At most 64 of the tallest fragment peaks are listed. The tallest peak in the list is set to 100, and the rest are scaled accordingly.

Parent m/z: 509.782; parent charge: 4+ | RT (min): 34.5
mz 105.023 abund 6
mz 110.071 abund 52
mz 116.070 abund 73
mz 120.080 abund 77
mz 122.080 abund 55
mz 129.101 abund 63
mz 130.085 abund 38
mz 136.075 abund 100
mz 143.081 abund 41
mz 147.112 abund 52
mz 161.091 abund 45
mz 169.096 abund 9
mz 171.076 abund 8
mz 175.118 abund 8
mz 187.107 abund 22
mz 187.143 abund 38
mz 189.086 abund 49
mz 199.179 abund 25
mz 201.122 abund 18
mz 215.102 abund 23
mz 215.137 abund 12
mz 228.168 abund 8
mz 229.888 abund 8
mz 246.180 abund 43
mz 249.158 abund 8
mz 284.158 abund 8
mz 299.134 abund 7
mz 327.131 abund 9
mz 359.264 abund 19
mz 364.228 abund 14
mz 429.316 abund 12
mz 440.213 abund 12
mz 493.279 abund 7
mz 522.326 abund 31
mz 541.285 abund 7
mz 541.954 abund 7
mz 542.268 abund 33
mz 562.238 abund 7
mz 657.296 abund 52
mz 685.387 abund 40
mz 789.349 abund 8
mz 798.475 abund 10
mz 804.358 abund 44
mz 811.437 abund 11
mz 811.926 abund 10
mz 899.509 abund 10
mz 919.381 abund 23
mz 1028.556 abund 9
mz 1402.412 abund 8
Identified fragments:
mz,ion
136.075,Y immonium
129.101,y1-H2O
110.071,H immonium
147.112,y1
189.086,b2
161.091,a2
246.180,y2
685.387,y5
187.143,int(TL-CO)
130.085,y1-NH3
522.326,y4
359.264,y3
215.137,int(TL)
440.213,int(LYY)
811.437,y14++
899.509,y7
798.475,y6
327.131,int(YY)
1028.556,y8
228.168,y2-H2O
171.076,b2-H2O
284.158,b3-H2O
541.285,y14+++
Candidates:
* STLIHAGEKAETLYYIVK 0.99
PTMs: none; Monoisotopic mass: 2035.0990 Da; Backbone bonds with an ion: 10 of 17; Source protein: Cyclic AMP receptor protein (VC_2614, Q9KNW6); Taxon: Vibrio cholerae; Measured neutral mass: 2035.099 Da; Order taken from the database: S1-T2, H5-A10

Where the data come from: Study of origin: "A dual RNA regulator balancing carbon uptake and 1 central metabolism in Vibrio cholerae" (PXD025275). Biological source: Vibrio cholerae O1 biovar El Tor str. N16961. Sample details: material: cell lysate immunoprecipitate; genotype: wild type with empty vector control; treatment: anti-FLAG pull-down; medium: LB; time: mid-log phase. enzyme=trypsin. Peptides were fragmented with HCD and the spectra were recorded on Q Exactive Plus.